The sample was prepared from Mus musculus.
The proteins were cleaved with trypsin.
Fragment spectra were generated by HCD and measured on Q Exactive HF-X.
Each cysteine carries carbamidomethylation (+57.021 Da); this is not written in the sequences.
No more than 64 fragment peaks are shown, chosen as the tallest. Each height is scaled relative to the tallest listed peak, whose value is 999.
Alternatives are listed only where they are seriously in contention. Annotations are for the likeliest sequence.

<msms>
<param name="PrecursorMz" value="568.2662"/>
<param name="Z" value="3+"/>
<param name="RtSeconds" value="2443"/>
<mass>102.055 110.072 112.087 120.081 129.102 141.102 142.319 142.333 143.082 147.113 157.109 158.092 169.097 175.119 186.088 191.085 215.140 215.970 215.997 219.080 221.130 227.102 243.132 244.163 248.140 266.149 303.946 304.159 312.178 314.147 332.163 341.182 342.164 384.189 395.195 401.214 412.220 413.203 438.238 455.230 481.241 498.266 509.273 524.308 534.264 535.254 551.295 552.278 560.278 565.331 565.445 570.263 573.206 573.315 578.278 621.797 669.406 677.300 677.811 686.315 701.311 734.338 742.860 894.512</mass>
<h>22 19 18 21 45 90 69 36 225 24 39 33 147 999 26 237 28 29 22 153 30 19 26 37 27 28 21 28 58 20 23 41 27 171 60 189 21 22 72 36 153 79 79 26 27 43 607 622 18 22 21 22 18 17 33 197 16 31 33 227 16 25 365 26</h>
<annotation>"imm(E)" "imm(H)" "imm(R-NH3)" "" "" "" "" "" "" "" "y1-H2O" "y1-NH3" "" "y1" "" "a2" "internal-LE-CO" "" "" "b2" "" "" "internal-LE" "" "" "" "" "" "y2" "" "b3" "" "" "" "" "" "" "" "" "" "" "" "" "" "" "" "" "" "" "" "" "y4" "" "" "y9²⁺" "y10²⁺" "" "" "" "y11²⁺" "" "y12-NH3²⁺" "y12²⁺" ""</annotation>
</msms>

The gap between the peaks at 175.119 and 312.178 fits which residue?
The interval measures 137.059 and matches histidine (H), residue mass 137.059.

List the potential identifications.
SMLESSNRLDEEHR (0.99)